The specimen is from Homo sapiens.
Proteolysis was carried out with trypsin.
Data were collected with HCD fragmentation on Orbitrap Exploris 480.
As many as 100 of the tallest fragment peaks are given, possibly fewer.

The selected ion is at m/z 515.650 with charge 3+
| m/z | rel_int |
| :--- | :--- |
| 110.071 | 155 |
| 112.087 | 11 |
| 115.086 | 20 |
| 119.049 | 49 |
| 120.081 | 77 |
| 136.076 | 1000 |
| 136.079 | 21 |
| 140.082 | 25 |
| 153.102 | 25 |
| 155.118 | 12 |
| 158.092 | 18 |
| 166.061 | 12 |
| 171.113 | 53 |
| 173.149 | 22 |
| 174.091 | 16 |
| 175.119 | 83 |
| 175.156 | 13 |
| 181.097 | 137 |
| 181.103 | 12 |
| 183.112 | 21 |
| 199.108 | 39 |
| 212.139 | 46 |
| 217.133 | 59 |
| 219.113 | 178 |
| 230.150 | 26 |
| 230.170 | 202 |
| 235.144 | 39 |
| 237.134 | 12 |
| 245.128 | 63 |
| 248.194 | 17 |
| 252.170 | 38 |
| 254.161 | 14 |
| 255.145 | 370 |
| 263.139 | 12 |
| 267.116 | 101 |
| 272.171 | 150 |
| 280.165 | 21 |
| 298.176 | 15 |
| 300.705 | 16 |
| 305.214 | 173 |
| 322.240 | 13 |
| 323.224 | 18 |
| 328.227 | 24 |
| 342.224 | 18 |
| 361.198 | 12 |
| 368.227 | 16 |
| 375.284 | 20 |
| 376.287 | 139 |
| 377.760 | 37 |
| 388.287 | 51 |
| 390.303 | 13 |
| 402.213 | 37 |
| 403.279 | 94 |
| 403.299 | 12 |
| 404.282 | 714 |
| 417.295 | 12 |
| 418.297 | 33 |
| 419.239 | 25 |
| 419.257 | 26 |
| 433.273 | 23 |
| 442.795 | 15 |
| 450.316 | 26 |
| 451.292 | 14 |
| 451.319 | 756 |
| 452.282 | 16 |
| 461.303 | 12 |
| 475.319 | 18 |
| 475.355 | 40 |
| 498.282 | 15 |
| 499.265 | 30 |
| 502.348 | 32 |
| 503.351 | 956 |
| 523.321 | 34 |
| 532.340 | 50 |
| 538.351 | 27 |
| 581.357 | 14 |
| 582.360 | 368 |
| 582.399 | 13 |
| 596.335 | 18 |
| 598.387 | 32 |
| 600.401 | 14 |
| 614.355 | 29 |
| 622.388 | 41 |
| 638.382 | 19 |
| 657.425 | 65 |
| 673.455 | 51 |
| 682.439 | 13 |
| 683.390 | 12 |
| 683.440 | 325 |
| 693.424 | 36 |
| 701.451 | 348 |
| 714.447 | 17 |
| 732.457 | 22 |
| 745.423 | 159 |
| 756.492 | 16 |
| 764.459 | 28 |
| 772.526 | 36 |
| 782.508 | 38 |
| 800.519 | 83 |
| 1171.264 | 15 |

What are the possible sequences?
(tmtpro)-VVPTVYMK(tmtpro) (firm)

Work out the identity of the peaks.
451.319	y1
582.360	y2
745.423	y3
404.282	b1
503.351	b2
600.401	b3
701.451	b4
800.519	b5
683.440	b4-H2O
782.508	b5-H2O
376.287	a1
475.355	a2
673.455	a4
772.526	a5
171.113	int(PT-CO)
181.097	int(PT-H2O)
199.108	int(PT)
235.144	int(VY-CO)
263.139	int(VY)
280.165	int(VPT-H2O)
298.176	int(VPT)
136.076	imm Y
305.214	tag ion

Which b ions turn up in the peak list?
b1, b2, b3, b4 and b5.

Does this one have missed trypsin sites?
Zero missed sites.

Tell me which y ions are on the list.
y1, y2 and y3.

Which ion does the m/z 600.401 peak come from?
What appears at m/z 600.401 is b3, namely the first 3 residues (VVP), charge 1+.